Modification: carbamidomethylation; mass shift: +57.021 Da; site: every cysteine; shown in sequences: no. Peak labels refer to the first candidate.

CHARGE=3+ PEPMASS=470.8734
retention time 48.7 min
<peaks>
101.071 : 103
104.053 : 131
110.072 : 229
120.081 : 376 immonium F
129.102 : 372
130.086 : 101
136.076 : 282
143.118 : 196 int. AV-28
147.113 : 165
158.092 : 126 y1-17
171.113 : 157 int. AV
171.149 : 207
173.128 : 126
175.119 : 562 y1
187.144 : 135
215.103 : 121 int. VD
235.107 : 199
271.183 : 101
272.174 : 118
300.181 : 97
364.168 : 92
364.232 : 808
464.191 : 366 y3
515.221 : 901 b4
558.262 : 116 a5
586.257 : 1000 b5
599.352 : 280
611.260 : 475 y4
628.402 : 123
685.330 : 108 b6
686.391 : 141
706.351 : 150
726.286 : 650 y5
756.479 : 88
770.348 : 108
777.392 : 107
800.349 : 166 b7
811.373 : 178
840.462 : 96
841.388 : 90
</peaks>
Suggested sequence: NREDAVDFCER (prob. 99%)
PTMs: only the fixed ones; Error: -0.7 ppm; Share of listed intensity explained: 53%; Backbone bonds with an ion: 6 of 10; From protein: NADH dehydrogenase [ubiquinone] iron-sulfur protein 4, mitochondrial (DPMN_113720, A0A9D4KIR6)

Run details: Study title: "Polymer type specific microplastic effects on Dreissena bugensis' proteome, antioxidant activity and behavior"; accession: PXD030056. This one is from Dreissena rostriformis bugensis. Proteolysis was carried out with trypsin. Spectra were acquired on Q Exactive HF-X.